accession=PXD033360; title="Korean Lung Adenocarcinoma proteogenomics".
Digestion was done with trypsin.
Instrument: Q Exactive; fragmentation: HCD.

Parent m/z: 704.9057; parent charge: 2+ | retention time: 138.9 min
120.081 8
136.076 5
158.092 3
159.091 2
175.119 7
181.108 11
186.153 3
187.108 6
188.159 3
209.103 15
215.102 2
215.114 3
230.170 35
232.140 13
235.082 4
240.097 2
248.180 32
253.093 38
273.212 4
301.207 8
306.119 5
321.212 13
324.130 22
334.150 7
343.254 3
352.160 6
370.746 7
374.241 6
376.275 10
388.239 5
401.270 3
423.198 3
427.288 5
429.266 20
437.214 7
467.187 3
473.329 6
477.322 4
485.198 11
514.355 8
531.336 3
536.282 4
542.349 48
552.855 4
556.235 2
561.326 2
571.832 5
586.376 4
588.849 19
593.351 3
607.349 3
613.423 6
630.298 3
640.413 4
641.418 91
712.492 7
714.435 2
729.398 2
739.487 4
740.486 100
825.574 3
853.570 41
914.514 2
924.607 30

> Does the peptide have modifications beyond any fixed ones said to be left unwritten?
Yes. Modification(s): a TMT 6/10/11-plex tag on the N-terminus.

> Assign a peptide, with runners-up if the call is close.
(tmt)-AQLVVIAHDVD - almost certain, 99%

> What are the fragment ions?
y4 485.20, y5 +A 556.24, b1 +(tmt)-A 301.21, b2 +Q 429.27, b3 +L 542.35, b4 +V 641.42, b5 +V 740.49, b6 +I 853.57, b7 +A 924.61, b8²⁺ +H 531.34, b9²⁺ +D 588.85, y2-H2O 215.10, y4-H2O 467.19, a1 273.21, a2 401.27, a3 514.36, a4 613.42, a5 712.49, a6 825.57, internal AH-CO 181.11, internal AH 209.10, internal HD 253.09, internal AHD 324.13, internal HDV 352.16, internal AHDV 423.20, internal IAHD 437.21, tag ion 230.17

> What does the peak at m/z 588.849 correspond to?
Ion b9²⁺ is the peak at m/z 588.849: the first 9 residues (AQLVVIAHD), charge 2+.